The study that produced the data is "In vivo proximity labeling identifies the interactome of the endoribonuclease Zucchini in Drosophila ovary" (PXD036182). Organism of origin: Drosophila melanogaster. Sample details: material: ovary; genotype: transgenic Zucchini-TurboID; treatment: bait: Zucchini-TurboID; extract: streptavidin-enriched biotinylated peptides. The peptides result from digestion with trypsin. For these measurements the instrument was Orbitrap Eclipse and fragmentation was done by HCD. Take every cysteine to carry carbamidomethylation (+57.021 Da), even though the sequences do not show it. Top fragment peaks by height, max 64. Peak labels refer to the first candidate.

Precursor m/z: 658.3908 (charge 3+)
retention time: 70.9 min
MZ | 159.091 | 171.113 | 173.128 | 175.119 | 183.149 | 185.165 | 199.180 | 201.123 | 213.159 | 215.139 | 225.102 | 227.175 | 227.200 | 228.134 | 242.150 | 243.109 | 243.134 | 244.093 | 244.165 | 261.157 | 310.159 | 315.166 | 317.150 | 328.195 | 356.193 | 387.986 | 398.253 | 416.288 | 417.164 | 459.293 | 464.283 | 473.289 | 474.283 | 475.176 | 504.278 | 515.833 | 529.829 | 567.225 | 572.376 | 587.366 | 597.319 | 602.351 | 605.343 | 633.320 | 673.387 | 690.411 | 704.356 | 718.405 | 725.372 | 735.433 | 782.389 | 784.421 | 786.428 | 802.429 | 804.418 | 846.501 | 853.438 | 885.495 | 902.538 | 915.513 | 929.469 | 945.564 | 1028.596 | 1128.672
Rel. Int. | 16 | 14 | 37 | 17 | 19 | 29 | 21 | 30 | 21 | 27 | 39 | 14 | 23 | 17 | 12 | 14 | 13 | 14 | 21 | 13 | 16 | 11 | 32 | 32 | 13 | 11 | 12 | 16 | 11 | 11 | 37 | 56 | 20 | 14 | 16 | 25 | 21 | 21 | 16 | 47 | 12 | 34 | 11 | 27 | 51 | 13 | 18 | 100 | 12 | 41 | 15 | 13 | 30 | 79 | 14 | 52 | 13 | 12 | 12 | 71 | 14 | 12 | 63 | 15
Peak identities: y(4)+ = 416.288 | y(6)+ = 602.351 | y(7)+ = 673.387 | y(8)+ = 802.429 | y(9)+ = 915.513 | y(10)+ = 1028.596 | b(4)+ = 474.283 | b(5)+ = 587.366 | b(6)+ = 718.405 | b(7)+ = 846.501 | b(8)+ = 945.564 | b(8)++ = 473.289 | b(9)++ = 529.829 | y(7)-H2O++ = 328.195 | y(8)-H2O+ = 784.421 | b(8)-H2O++ = 464.283 | a(6)+ = 690.411 | internal GL = 171.113 | internal VI-CO = 185.165 | internal LL-CO = 199.180 | internal VI = 213.159 | internal LE-CO = 215.139 | internal LL = 227.175 | internal LE = 243.134 | internal GEG = 244.093
Proposed sequence: ARFVIMKVLLEAGEGLVK
P(correct): 0.99
Close rivals: none in contention
Mods: none | Elemental formula: C91H157N23O23S | Backbone bonds with an ion: 10 of 17 | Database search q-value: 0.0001 | Order not fixed by the main ion series: A1-V4, G13-E14, G15-K18